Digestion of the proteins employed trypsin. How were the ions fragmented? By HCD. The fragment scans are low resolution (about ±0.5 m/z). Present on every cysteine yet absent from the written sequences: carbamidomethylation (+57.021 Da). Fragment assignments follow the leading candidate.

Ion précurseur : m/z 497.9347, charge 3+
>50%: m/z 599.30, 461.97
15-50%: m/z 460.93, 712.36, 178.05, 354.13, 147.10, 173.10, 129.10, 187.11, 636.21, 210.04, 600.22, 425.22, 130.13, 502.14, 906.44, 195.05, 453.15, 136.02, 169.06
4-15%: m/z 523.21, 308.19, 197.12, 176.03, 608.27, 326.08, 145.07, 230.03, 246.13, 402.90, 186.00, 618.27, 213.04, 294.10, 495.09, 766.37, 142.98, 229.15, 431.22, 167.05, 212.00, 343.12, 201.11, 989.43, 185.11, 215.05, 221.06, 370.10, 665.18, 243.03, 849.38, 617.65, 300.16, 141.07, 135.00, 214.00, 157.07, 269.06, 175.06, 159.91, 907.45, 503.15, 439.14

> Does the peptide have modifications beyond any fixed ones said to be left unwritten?
The answer is no.

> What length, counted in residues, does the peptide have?
16 residues in total.

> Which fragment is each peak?
147.10: y1 +K
246.13: y2 +V
431.22: y5 +GGA
502.14: y6 +A
599.30: y7 +P
712.36: y8 +L
849.38: y9 +H
425.22: y9^2
906.44: y10 +G
618.27: y13^2 +DNV
145.07: b2 +GS
230.03: a3
300.16: y3-NH3 or y7^2
600.22: y7+i
907.45: y10+i

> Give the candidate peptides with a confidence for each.
GSLDNVGHLPAGGAVK
Posterior probability: 99%
Could also be: none close

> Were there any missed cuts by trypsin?
Zero missed sites.

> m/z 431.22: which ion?
The ion observed at m/z 431.22 is y5. It represents the last 5 residues (GGAVK), charge 1+.